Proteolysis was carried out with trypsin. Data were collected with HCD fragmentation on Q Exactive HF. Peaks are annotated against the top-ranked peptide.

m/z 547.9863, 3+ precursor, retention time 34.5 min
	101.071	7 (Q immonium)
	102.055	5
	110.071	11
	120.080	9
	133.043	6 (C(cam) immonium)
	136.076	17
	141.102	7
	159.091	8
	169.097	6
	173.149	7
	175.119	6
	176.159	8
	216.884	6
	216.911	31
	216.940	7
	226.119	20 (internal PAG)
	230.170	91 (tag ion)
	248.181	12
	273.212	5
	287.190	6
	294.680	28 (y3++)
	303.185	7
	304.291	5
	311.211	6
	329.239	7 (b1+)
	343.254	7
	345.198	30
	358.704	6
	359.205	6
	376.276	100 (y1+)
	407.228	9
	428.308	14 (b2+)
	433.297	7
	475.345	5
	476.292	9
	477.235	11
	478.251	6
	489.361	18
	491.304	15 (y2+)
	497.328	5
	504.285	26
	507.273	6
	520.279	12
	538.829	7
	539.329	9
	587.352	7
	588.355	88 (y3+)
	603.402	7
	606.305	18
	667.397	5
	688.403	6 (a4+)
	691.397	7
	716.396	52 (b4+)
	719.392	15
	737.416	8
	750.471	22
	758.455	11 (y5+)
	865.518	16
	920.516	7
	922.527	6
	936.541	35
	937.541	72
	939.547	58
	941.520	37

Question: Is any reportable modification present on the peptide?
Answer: Yes, this peptide carries a TMT 6/10/11-plex tag on the N-terminus, carbamidomethylation on C3 and a TMT 6/10/11-plex tag on K11.

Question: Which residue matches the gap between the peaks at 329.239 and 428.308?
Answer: Difference 99.069, in line with valine (V) (residue mass 99.068).

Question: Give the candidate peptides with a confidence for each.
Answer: [TMT6plex]-VVC[Carbamidomethyl]QPAGLPDK[TMT6plex]
Posterior probability: 0.99

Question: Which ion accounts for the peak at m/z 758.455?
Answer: m/z 758.455 corresponds to y5+, i.e. the last 5 residues (GLPDK), charge 1+.